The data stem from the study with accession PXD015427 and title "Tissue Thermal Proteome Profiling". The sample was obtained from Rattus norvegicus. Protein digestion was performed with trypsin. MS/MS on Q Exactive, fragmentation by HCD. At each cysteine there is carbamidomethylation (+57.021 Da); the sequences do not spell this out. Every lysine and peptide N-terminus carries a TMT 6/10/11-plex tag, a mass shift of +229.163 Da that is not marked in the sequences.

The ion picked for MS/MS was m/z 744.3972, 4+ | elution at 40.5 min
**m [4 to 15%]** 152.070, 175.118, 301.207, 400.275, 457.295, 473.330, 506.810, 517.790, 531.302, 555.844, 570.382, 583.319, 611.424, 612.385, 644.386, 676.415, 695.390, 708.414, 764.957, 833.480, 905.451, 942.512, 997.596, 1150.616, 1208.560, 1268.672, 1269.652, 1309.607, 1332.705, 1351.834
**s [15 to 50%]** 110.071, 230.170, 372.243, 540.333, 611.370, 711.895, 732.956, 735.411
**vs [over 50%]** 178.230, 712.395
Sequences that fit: unidentified
Measured neutral mass: 2973.560 Da